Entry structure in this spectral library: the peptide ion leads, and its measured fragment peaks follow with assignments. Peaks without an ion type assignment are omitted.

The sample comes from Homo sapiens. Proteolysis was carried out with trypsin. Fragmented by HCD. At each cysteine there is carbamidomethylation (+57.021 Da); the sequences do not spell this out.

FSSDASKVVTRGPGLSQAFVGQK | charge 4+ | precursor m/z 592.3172
[101.071, 7] "imm(Q)"
[120.081, 100] "imm(F)"
[129.102, 24] "y1-H2O"
[130.086, 7] "y1-NH3"
[147.113, 14] "y1"
[171.113, 6] "internal GL"
[203.066, 2] "internal SD"
[207.113, 18] "a2"
[216.098, 2] "internal SQ"
[216.134, 4] "y4^2"
[217.098, 2] "b2-H2O"
[235.107, 8] "b2"
[257.161, 2] "y2-H2O"
[258.144, 3] "y2-NH3"
[274.102, 2] "internal SDA"
[290.098, 3] "internal SSD"
[332.192, 13] "y3"
[361.135, 3] "internal SSDA"
[431.261, 10] "y4"
[578.330, 12] "y5"
[644.034, 3] "y19^3"
[644.368, 4] "y19^3+i"
[649.367, 14] "y6"
[682.376, 2] "y20^3"
[695.361, 3] "b14^2"
[711.387, 18] "y21^3"
[723.401, 5] "y14^2"
[740.398, 28] "y22^3"
[751.901, 4] "b15^2"
[772.930, 13] "y15^2"
[777.424, 3] "y7"
[786.413, 6] "b16-H2O^2"
[795.424, 5] "b16^2"
[813.954, 2] "y16-NH3^2"
[822.466, 14] "y16^2"
[859.448, 4] "b17^2"
[864.459, 3] "y8"
[886.508, 4] "y17^2"
[894.967, 4] "b18^2"
[930.026, 4] "y18^2"
Probability correct: 99%

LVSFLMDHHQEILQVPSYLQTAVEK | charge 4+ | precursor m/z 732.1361
[120.081, 11] "imm(F)"
[129.103, 4] "y1-H2O"
[130.086, 4] "y1-NH3"
[136.076, 55] "imm(Y)"
[147.113, 9] "y1"
[157.097, 9] "internal PS-CO"
[167.082, 8] "internal PS-H2O"
[185.092, 13] "internal PS"
[185.165, 24] "a2"
[213.160, 14] "b2"
[215.139, 2] "internal EI-CO"
[228.135, 2] "internal QV"
[235.107, 4] "internal SF"
[242.150, 10] "internal LQ"
[243.134, 3] "internal EI"
[258.144, 6] "y2-H2O"
[276.155, 9] "y2"
[329.182, 3] "y6-H2O^2"
[330.144, 7] "internal PSY-H2O"
[338.184, 4] "y6^2"
[348.155, 8] "internal PSY"
[375.224, 7] "y3"
[394.728, 5] "y7^2"
[446.261, 9] "y4"
[461.238, 3] "internal PSYL"
[476.264, 5] "y8^2"
[547.309, 24] "y5"
[559.297, 14] "y10-H2O^2"
[564.625, 11] "b14^3"
[568.304, 96] "y10^2"
[589.298, 3] "internal PSYLQ"
[617.834, 3] "y11^2"
[657.360, 5] "y6-H2O"
[658.344, 12] "y6-NH3"
[669.318, 13] "b11^2"
[675.369, 41] "y6"
[707.370, 3] "y18^3"
[716.863, 2] "b12-H2O^2"
[725.862, 26] "b12^2"
[727.626, 8] "p-H2O^4"
[727.881, 9] "p-NH3^4"
[728.134, 11] "p-NH3^4+i"
[782.403, 34] "b13^2"
[782.904, 36] "b13^2+i"
[788.453, 28] "y7"
[846.433, 100] "b14^2"
[887.456, 5] "b15-NH3^2"
[895.968, 63] "b15^2"
[951.513, 13] "y8"
[979.004, 13] "b17-H2O^2"
[988.011, 8] "b17^2"
[1038.551, 15] "y9"
[1060.536, 6] "b18-H2O^2"
[1069.536, 4] "b18^2"
[1117.589, 12] "y10-H2O"
[1135.601, 37] "y10"
[1231.626, 2] "b21-H2O^2"
[1450.712, 2] "b12"
Probability correct: 99%

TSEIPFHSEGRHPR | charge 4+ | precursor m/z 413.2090
[102.056, 3] "imm(E)"
[110.072, 7] "imm(H)"
[112.087, 1] "imm(R-NH3)"
[120.081, 4] "imm(F)"
[161.092, 17] "a2"
[171.077, 4] "b2-H2O"
[175.119, 5] "y1"
[189.087, 13] "b2"
[215.139, 15] "internal EI-CO"
[217.082, 18] "internal SE"
[217.134, 5] "internal PF-CO"
[243.134, 1] "internal EI"
[245.129, 2] "internal PF"
[272.172, 2] "y2"
[300.119, 2] "b3-H2O"
[311.680, 5] "y5^2"
[325.833, 3] "y8^3"
[382.188, 1] "internal PFH"
[397.700, 6] "b7-H2O^2"
[407.207, 46] "y10^3"
[409.231, 2] "y3"
[419.717, 10] "y7^2"
[444.902, 4] "y11^3"
[479.242, 1] "y8-H2O^2"
[479.735, 1] "y8-NH3^2"
[488.247, 22] "y8^2"
[516.928, 2] "y13^3"
[517.261, 2] "y13^3+i"
[561.782, 18] "y9^2"
[598.263, 1] "internal PFHSE"
[601.302, 3] "y10-H2O^2"
[601.795, 6] "y10-NH3^2"
[610.308, 100] "y10^2"
[622.353, 1] "y5"
[666.850, 7] "y11^2"
Probability correct: 99%

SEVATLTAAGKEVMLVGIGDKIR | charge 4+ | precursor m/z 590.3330
[102.055, 6] "imm(E)"
[104.053, 9] "imm(M)"
[143.118, 9] "internal VA-CO"
[145.097, 3] "internal AT-CO"
[171.113, 12] "internal VA"
[173.092, 4] "internal AT"
[175.119, 11] "y1"
[186.124, 4] "internal GK"
[187.144, 13] "internal TL-CO"
[189.087, 73] "a2"
[201.123, 18] "internal EV-CO"
[215.139, 10] "internal TL"
[217.082, 100] "b2"
[229.118, 4] "internal EV"
[254.150, 5] "internal VAT-H2O"
[272.160, 6] "internal VAT"
[316.151, 12] "b3"
[351.218, 5] "y6^2"
[379.728, 14] "y7^2"
[416.300, 9] "y3"
[429.261, 12] "y8^2"
[485.804, 4] "y9^2"
[529.306, 4] "y15^3"
[531.324, 4] "y4"
[586.670, 10] "y17^3"
[588.346, 32] "y5"
[624.364, 3] "y18^3"
[658.046, 12] "y19^3"
[681.724, 15] "y20^3"
[701.431, 10] "y6"
[714.749, 6] "y21^3"
[715.081, 14] "y21^3+i"
[757.940, 8] "y14^2"
[758.450, 74] "y7"
[828.977, 12] "y16^2"
[857.521, 25] "y8"
[879.494, 38] "y17^2"
[936.042, 8] "y18^2"
[970.607, 9] "y9"
[986.573, 7] "y19^2"
[1101.649, 7] "y10"
[1329.764, 3] "y12"
Probability correct: 99%

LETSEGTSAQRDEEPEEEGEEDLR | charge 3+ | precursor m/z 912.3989
[175.120, 7] "y1"
[213.087, 4] "internal ET-H2O"
[215.139, 51] "a2"
[227.104, 4] "internal EP"
[231.100, 4] "internal ET"
[243.135, 52] "b2"
[271.175, 4] "y2-NH3"
[288.204, 100] "y2"
[344.185, 20] "b3"
[356.146, 9] "internal EEP"
[403.232, 6] "y3"
[532.272, 17] "y4"
[542.248, 9] "b5-H2O"
[560.260, 5] "b5"
[601.766, 22] "y10^2"
[602.268, 23] "y10^2+i"
[700.312, 5] "b7-H2O"
[718.335, 37] "b7"
[758.330, 5] "b14-H2O^2"
[767.350, 6] "b14^2"
[847.384, 28] "y7"
[906.397, 7] "p-H2O^3"
[976.423, 9] "y8"
[1009.441, 7] "b18^2"
[1059.959, 5] "y18^2"
[1088.473, 15] "y19^2"
[1105.478, 5] "y9"
[1202.522, 52] "y10"
[1247.026, 26] "y22^2"
[1533.669, 21] "b14"
Probability correct: 99%

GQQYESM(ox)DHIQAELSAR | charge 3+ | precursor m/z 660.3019
[101.071, 27] "imm(Q)"
[110.071, 37] "imm(H)"
[158.092, 15] "a2"
[169.060, 48] "b2-NH3"
[175.119, 17] "y1"
[186.087, 100] "b2"
[200.103, 48] "internal QA"
[223.154, 49] "internal HI-CO"
[251.149, 27] "internal HI"
[297.117, 37] "b3-NH3"
[314.145, 23] "b3"
[446.270, 18] "y4"
[512.782, 24] "y9^2"
[628.341, 10] "y6-H2O"
[646.353, 34] "y6"
[655.323, 36] "y12-CH4SO^2"
[687.325, 79] "y12^2"
[742.839, 35] "y13-H2O^2"
[751.849, 53] "y13^2"
[756.401, 8] "y7-H2O"
[774.409, 71] "y7"
[801.383, 64] "y14-CH4SO^2"
[833.376, 65] "y14^2"
[865.413, 16] "y15-CH4SO^2"
[887.499, 49] "y8"
[888.896, 50] "y15-NH3^2"
[897.402, 17] "y15^2"
[1024.542, 18] "y9"
[1139.578, 20] "y10"
Probability correct: 99%